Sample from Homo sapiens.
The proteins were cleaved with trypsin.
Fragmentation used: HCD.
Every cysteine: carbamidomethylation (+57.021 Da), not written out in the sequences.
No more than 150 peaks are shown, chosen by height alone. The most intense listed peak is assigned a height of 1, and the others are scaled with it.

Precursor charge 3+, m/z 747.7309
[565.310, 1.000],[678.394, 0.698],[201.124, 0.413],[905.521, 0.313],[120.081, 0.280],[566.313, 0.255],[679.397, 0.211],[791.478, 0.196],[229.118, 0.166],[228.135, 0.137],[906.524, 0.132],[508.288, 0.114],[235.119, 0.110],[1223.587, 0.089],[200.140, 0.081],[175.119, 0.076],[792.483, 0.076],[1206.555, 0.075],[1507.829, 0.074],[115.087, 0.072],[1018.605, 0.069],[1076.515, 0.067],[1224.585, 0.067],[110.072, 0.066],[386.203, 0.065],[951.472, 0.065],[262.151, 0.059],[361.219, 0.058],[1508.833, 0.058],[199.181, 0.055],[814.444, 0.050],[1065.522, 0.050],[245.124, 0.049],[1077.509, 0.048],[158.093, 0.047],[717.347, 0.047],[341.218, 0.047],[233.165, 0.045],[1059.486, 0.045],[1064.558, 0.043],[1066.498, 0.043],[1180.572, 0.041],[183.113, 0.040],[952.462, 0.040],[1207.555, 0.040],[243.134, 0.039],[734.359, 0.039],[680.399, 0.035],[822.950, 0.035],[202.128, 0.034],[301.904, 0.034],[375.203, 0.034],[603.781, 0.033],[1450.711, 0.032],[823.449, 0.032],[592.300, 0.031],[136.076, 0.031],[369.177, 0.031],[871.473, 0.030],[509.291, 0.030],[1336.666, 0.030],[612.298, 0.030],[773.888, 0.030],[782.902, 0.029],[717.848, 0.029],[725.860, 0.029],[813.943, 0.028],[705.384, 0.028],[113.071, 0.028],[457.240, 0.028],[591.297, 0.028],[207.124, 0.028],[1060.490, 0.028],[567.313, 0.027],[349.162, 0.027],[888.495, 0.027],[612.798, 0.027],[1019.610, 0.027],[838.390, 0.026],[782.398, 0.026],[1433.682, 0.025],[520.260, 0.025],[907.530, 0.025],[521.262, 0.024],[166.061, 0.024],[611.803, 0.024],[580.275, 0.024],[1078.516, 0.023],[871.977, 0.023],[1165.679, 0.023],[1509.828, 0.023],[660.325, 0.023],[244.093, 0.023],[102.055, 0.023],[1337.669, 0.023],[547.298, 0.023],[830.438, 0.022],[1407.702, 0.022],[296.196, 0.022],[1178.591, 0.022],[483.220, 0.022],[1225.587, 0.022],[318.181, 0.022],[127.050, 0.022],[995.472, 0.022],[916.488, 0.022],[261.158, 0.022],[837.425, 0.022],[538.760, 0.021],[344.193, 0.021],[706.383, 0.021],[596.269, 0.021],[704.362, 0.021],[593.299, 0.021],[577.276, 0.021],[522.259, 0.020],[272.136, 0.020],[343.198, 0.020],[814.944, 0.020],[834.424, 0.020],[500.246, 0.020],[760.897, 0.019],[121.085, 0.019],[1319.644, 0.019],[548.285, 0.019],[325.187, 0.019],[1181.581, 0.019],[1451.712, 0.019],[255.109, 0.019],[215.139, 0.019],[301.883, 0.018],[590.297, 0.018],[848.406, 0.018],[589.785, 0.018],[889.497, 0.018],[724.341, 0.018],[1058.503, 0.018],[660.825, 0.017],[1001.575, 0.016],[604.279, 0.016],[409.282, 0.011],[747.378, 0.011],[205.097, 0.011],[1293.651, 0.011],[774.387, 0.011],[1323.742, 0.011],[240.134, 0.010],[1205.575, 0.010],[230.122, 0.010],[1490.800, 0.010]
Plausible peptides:
#1 DLRN(+0.98)PHPSSAFLNLIGFVSR (0.65)
#2 DLR(+0.98)NPHPSSAFLNLIGFVSR (0.30)
Same sequence; the site is what is uncertain.
Protein's organism: Homo sapiens
Peak labels under the best match: Imm-H = 110.072, Imm-F = 120.081, Imm-F M+1 = 121.085, y1-17 = 158.093, y1 = 175.119, int LN-28 = 200.140, a2 = 201.124, a2 M+1 = 202.128, int GF = 205.097, int PH-28 = 207.124, int LN = 228.135, b2 = 229.118, b2 M+1 = 230.122, int FL-28 = 233.165, int PH = 235.119, y2-17 = 245.124, int FL = 261.158, y2 = 262.151, int RN(+0.98) = 272.136, int IGF = 318.181, int LNL = 341.218, y3-17 = 344.193, y3 = 361.219, int FLN = 375.203, b4-17 = 483.220, b4 = 500.246, y4 = 508.288, y4 M+1 = 509.291, b10(2+) = 538.760, y5-18 = 547.298, y5-17 = 548.285, y5 = 565.310, y5 M+1 = 566.313, y5 M+2 = 567.313, int PHPSSA = 577.276, b5-17 = 580.275, b11-17(2+) = 603.781, b11-17(2+) M+1 = 604.279, b11(2+) = 612.298, b11(2+) M+1 = 612.798, b12-17(2+) = 660.325, b12-17(2+) M+1 = 660.825, y6 = 678.394, y6 M+1 = 679.397, y6 M+2 = 680.399, b13-17(2+) = 717.347, b13-17(2+) M+1 = 717.848, b13(2+) = 725.860, b6 = 734.359, b14-17(2+) = 773.888, b14-17(2+) M+1 = 774.387, b14(2+) = 782.398, b14(2+) M+1 = 782.902, y7 = 791.478, y7 M+1 = 792.483, y15-18(2+) = 813.943, y15-18(2+) M+1 = 814.444, y15-18(2+) M+2 = 814.944, y15(2+) = 822.950, y15(2+) M+1 = 823.449, y16(2+) = 871.473, y16(2+) M+1 = 871.977, y8-17 = 888.495, y8-17 M+1 = 889.497, y8 = 905.521, y8 M+1 = 906.524, y8 M+2 = 907.530, y9-17 = 1001.575, y9 = 1018.605, y9 M+1 = 1019.610, b10-18 = 1058.503, b10-17 = 1059.486, b10-17 M+1 = 1060.490, b10 = 1076.515, b10 M+1 = 1077.509, b10 M+2 = 1078.516, y10 = 1165.679, b11-18 = 1205.575, b11-17 = 1206.555, b11-17 M+1 = 1207.555, b11 = 1223.587, b11 M+1 = 1224.585, b11 M+2 = 1225.587, b12-17 = 1319.644, y12 = 1323.742, b12 = 1336.666, b12 M+1 = 1337.669, b13-17 = 1433.682, b13 = 1450.711, b13 M+1 = 1451.712, y14-17 = 1490.800, y14 = 1507.829, y14 M+1 = 1508.833, y14 M+2 = 1509.828